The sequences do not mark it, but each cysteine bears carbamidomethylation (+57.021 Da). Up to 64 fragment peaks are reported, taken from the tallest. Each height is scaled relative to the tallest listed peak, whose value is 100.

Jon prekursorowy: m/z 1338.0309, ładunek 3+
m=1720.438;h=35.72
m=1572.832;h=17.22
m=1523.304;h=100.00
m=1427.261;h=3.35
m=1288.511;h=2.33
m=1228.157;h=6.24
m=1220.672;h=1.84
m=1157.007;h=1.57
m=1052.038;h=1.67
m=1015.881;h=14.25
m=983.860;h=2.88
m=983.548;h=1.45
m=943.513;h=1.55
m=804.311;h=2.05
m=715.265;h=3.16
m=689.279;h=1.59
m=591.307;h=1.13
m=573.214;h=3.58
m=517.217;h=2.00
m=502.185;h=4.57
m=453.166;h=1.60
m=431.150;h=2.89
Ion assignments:
m/z 573.21: b6
m/z 1052.04: y18 2+
m/z 1228.16: y22 2+
m/z 1523.30: y28 2+
m/z 1572.83: y29 2+
m/z 1720.44: y32 2+
Candidates, best first:
1. [Acetyl]-SGDEAAPVVVPPPVAEPAAIPEDMDLMTALELTLRKAR (tentative)
Neutral mass: 4011.071 Da

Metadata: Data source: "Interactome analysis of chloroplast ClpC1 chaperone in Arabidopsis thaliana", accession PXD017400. The material is from Arabidopsis thaliana. In vivo substrate trapping of the chloroplast chaperone CLPC1 in Arabidopsis thaliana. Rosette leaf extracts from plants expressing STREPII-tagged CLPC1 wild type or a Walker B trap mutant were affinity purified and analysed by gel-slice LC-MS/MS to find enriched interactors. Strep-Tactin XT affinity purification, SDS-PAGE, 6 gel slices per lane, in-gel trypsin digestion, nanoLC C18 100 min gradient, Q Exactive data-dependent MS/MS. Recorded for this sample: material: rosette leaf, StrepTactin affinity eluate. Protein digestion was performed with trypsin. What were the spectra measured on? Q Exactive.